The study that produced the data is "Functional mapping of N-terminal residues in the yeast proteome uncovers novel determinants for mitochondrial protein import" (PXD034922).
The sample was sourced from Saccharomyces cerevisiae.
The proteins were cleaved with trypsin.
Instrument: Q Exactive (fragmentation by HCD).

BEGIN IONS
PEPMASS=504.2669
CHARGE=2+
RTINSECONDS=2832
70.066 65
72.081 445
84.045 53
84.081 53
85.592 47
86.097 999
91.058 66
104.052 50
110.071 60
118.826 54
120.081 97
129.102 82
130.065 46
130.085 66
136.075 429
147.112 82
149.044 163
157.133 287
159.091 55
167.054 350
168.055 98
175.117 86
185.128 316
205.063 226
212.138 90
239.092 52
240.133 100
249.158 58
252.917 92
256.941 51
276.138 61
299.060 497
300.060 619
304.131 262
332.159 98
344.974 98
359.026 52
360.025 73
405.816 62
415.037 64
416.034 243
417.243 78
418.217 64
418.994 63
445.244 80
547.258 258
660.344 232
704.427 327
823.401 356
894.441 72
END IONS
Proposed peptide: IAYIEGWR
Probability correct: 99%
Mods: none
Mass error: -4.3 ppm
Share of listed intensity explained: 38%
Bonds covered: 6 of 7
Taxon: Saccharomyces cerevisiae
Order not fixed by the main ion series: G6-W7
Peak annotations: y1 = 175.117, y3 = 418.217, y4 = 547.258, y5 = 660.344, y6 = 823.401, y7 = 894.441, b2 = 185.128, a2 = 157.133, immonium E-H2O = 84.045, immonium L/I = 86.097, immonium Y = 136.075, immonium W = 159.091